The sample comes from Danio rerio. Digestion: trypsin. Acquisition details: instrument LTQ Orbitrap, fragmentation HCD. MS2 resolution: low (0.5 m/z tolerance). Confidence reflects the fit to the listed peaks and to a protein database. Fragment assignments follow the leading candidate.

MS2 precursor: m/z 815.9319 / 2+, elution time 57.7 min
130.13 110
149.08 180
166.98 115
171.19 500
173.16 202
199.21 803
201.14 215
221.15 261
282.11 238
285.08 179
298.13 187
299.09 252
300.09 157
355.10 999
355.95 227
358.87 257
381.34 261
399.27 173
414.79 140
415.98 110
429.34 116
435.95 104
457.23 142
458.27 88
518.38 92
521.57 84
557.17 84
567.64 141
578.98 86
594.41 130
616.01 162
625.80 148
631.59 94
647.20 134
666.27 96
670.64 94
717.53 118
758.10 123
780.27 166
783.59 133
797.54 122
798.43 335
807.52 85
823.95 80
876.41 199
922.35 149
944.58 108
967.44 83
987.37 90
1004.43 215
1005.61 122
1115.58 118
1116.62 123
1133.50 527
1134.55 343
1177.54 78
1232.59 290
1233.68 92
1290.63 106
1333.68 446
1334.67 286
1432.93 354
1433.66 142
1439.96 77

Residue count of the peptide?
Length: 14 residues.

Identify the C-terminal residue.
Residue: lysine (K).

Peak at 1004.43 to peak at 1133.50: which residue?
The match is glutamate (E): gap 129.07, residue mass 129.04.

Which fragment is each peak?
518.38 y4, 647.20 y5, 876.41 y7, 1004.43 y8, 1133.50 y9, 1232.59 y10, 1333.68 y11, 1432.93 y12, 199.21 b2, 298.13 b3, 399.27 b4, 130.13 y1-NH3, 381.34 b4-H2O, 967.44 b9-NH3, 171.19 a2, 1005.61 y8 M+1, 1134.55 y9 M+1, 1233.68 y10 M+1, 1334.67 y11 M+1

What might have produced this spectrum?
VVVTVEQTQEEIEK, probability 0.99

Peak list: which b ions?
b2, b3 and b4.

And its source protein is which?
Serine palmitoyltransferase 1 (sptlc1, Q502G6), residues 445 to 458.